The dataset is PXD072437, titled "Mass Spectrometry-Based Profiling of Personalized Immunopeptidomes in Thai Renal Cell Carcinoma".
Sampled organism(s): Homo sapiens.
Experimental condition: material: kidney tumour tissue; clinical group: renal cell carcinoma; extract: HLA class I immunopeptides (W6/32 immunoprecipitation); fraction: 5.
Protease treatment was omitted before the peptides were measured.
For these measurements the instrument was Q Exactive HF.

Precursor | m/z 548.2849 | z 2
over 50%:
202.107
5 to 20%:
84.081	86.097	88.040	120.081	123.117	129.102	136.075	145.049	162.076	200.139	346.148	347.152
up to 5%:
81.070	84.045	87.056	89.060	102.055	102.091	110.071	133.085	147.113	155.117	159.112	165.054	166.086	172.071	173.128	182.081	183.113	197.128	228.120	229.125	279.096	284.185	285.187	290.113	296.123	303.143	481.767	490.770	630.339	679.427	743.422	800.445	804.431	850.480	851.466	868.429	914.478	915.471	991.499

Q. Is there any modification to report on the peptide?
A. Yes, the following: oxidation on M3.

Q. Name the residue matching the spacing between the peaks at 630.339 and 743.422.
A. Observed difference: 113.083. Matching residue: leucine or isoleucine (L/I). Residue mass: 113.084.

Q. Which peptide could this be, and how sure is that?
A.
1. NLM[Oxidation]RVLGNY (99%)

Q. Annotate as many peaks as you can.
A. y1 (182.081), y2 (296.123), y7 (868.429), b5 (630.339), b6 (743.422), b7 (800.445), b8 (914.478), y2-NH3 (279.096), y7-CH4SO (804.431), b6-CH4SO (679.427), b8-CH4SO (850.480), a1 (87.056), a2 (200.139), imm(L/I) (86.097), imm(Y) (136.075), b8 13C (915.471)

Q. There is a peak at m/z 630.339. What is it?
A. The signal at m/z 630.339 is annotated b5: the first 5 residues (NLMRV), charge 1+.

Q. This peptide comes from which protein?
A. Guanine nucleotide-binding protein-like 3-like protein (GNL3L, Q9NVN8), residues 235 to 243.

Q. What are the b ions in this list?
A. b5, b6, b7 and b8.